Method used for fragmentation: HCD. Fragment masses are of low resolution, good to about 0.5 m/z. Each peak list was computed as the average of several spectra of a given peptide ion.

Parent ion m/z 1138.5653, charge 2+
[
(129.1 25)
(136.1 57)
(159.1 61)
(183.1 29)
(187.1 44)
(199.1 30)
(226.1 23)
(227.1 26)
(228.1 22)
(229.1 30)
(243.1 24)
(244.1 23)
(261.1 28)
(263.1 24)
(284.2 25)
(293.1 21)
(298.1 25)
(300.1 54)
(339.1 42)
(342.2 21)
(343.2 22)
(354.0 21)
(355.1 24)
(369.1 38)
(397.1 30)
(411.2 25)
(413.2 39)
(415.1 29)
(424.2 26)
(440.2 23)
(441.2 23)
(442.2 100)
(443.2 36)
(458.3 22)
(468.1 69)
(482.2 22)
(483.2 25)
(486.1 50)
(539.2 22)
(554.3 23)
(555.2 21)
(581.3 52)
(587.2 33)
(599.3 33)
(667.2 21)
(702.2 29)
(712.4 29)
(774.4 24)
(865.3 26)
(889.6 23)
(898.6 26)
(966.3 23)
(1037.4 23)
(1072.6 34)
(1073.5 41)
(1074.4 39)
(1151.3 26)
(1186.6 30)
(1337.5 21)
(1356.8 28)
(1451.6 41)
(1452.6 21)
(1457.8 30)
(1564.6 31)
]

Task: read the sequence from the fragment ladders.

Precursor m/z 1138.5653 at 2+ works out to 2275.116 Da neutral mass.

y series, C-terminal end first, starting from the mass of water plus a proton (19.018):
y2 261.1: +242.1 = a gap that could be E + L/I, or K/Q + N
y3 424.2: +163.1 = Y
y4 587.2: +163.0 = Y
y5 702.2: +115.0 = D
y6 865.3: +163.1 = Y
y7 966.3: +101.0 = T
y8 1037.4: +71.1 = A
y9 1151.3: +113.9 = N
y10 1337.5: +186.2 = W
y11 1451.6: +114.1 = N
y12 1564.6: +113.0 = L/I
Step from the last y ion to MH+: 711.5 = unidentified residues

b ions: N-terminus first, starting mass one proton (1.007):
b 187.1: +186.1 = a gap that could be W, or A + D, or E + G, or S + V
b 300.1: +113.0 = L/I
b 415.1: +115.0 = D
b 486.1: +71.0 = A
b 599.3: +113.2 = L/I
b 712.4: +113.1 = L/I

From these steps alone: <186.1>LDALLLNWNATYDYY<242.1>. Read L as L or I.

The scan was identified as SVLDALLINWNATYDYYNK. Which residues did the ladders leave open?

SV accounts for the 186.1 gap (calc. 186.100).
NK accounts for the 242.1 gap (calc. 242.138).
The peptide's calculated mass is 2275.116 Da.

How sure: near certain, 99%
Peak assignments: 468.1 b5-H2O | 136.1 Y immonium | 300.1 b3 | 581.3 b6-H2O | 486.1 b5 | 187.1 b2 | 1451.6 y11 | 599.3 b6 | 587.2 y4 | 1564.6 y12 | 397.1 b4-H2O | 415.1 b4 | 702.2 y5 | 712.4 b7 | 261.1 y2 | 865.3 y6 | 1151.3 y9 | 424.2 y3 | 129.1 y1-H2O | 243.1 y2-H2O | 1037.4 y8 | 966.3 y7 | 458.3 a5 | 1337.5 y10 | 1452.6 y11 13C